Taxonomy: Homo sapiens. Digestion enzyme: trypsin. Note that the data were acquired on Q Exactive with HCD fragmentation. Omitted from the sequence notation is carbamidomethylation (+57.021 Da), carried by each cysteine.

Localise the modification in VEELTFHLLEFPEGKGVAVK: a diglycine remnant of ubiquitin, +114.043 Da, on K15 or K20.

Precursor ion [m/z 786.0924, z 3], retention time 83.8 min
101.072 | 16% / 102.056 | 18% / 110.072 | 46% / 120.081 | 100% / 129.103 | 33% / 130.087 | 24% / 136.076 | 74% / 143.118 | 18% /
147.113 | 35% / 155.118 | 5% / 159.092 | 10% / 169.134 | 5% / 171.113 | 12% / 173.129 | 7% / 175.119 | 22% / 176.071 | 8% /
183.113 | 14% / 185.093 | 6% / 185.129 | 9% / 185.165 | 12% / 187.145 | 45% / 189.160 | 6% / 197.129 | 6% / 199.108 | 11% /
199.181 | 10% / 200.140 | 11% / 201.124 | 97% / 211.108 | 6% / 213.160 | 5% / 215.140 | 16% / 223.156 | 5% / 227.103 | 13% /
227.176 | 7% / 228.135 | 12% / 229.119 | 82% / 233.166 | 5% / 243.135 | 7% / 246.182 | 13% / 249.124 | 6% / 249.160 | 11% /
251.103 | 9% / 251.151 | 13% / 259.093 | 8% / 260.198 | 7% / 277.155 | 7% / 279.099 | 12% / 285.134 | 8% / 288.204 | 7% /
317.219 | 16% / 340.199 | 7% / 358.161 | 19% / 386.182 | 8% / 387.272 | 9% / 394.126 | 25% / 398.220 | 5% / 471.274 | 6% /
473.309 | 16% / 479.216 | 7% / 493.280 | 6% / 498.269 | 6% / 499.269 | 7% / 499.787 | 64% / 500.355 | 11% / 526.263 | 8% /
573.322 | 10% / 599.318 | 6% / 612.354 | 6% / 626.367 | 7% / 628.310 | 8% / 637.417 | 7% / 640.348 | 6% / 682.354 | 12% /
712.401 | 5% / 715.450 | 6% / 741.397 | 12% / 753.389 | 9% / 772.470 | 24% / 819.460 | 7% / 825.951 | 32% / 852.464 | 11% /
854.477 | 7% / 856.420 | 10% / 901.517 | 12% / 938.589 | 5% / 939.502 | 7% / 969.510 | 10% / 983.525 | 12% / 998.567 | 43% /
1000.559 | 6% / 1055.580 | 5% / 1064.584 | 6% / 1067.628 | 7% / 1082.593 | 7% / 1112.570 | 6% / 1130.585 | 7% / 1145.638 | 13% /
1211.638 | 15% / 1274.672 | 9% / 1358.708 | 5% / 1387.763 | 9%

The position is K15, as in VEELTFHLLEFPEGK(+114.04)GVAVK. Compatible with y_1 at 147.113, y_3 at 317.219 and y_5 at 473.309: K15. Not compatible: K20.

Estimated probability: 99%
Identified fragments:
imm(F) 120.081
a_2 201.124
b_2 229.119
y_9++ 499.787
imm(H) 110.072
int. LT-CO 187.145
y_9 998.567
y_1 147.113
y_1-H2O 129.103
y_7 772.470
y_1-NH3 130.087
b_3 358.161
int. VA-CO 143.118
imm(E) 102.056
y_5 473.309
y_3 317.219
int. LT 215.140
b_10 1211.638
int. PE 227.103
y_2 246.182
int. HL 251.151
y_10 1145.638
int. GVA 228.135
int. VA 171.113
int. PEGK(+114.04)GV 682.354
y_8 901.517
int. PE-CO 199.108
y_10++ 573.322
b_8 969.510
int. LL-CO 199.181
b_7 856.420
y_12 1387.763
y_11 1274.672
int. TFH 386.182
int. EE 259.093
int. PEGK(+114.04) 526.263
int. FH 285.134
int. LTFH 499.269
y_14++ 819.460
b_9 1082.593
int. LL 227.176
int. EL 243.135
int. HLLE 493.280
y_18++ 1064.584
int. LT-H2O 197.129
b_2-H2O 211.108
y_6 715.450
int. TF 249.124
int. HL-CO 223.156
b_11 1358.708
int. FHL 398.220
y_18-H2O++ 1055.580